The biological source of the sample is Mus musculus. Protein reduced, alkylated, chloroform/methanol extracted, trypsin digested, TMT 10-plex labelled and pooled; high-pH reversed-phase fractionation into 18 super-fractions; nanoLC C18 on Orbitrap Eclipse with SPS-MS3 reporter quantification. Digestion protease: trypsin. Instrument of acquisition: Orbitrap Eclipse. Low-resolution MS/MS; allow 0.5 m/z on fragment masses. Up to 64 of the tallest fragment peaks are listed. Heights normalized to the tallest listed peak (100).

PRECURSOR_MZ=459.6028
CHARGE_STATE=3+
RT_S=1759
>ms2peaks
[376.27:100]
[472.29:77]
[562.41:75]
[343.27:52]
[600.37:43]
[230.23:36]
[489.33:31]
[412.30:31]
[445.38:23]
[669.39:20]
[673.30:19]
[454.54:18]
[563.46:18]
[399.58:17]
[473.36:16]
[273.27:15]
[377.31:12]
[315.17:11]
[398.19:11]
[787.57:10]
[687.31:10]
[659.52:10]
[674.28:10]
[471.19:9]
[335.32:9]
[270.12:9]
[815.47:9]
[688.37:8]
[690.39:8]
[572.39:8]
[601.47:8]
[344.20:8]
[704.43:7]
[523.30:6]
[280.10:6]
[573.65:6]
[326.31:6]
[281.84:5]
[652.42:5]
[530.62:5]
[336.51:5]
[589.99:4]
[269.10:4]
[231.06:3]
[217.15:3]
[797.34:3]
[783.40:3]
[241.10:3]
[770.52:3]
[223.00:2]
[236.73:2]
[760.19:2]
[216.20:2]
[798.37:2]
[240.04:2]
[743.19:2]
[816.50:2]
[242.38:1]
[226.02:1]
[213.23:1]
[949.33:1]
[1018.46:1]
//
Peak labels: y2++ at 281.84, b4-H2O++ at 335.32, b1 at 343.27, y1 at 376.27, y1 isotope at 377.31, b2 at 472.29, b2 isotope at 473.36, y2 at 562.41, y2 isotope at 563.46, a3 at 572.39, b3 at 600.37, b3 isotope at 601.47, b4-H2O at 669.39, y3-NH3 at 673.30, y3-NH3 isotope at 674.28, b4 at 687.31, y3 at 690.39, b5 at 815.47, b5 isotope at 816.50
Interpretation: [TMT6plex]-LEQSQWK[TMT6plex] (very high)
Mods: a TMT 6/10/11-plex tag on the N-terminus and a TMT 6/10/11-plex tag on K7 | Molecular formula: C57[13C]8H103N13[15N]2O17 | Share of listed intensity explained: 60% | Protein match: Mucin-2 (Fcgbp, E9Q9C6) | Organism: Mus musculus | Measured neutral mass: 1375.787 Da